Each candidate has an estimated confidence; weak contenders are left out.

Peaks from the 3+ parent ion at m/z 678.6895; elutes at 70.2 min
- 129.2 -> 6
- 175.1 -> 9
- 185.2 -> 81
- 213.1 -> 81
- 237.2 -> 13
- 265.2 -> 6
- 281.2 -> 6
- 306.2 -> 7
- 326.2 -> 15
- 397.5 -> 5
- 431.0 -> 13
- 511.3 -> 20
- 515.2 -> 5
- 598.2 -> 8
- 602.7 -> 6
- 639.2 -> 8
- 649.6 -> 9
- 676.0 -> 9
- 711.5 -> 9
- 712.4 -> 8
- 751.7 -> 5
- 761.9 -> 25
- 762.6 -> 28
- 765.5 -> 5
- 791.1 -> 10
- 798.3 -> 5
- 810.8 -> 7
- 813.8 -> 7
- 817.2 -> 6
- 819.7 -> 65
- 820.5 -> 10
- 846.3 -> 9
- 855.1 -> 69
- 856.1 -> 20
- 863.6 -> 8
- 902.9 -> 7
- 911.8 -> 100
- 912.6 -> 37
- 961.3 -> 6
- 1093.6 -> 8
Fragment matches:
ion	m/z
y1 +R	175.1
y2 +M	306.2
y8^2	511.3
y11^2 +TLD	676.0
y12^2 +A	711.5
y13^2 +T	761.9
y14^2 +D	819.7
y15^2 +A	855.1
y16^2 +L	911.8
y17^2 +V	961.3
b2 +LV	213.1
b3 +L	326.2
b4 +A	397.5
a2	185.2
y15-17^2 or y15-18^2	846.3
Peptide call: LVLADTATLDTLSEREMR (secure)
Mods: none
Elemental formula: C85H148N24O31S
Calculated mass: 2033.0463 Da
Mass error: +0.2 ppm
Share of listed intensity explained: 67%
Bond coverage: 10 of 17
Protein match: 3-dehydroquinate synthase (aroB, A0A1S1P817)
Measured neutral mass: 2033.047 Da

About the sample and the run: The sample derives from Methylorubrum extorquens PA1. The sample: strain: PA1; material: bacterial cells. Protease used: trypsin. Fragmentation: HCD; instrument: Orbitrap Fusion. Expect fragment mass errors of up to 0.5 m/z.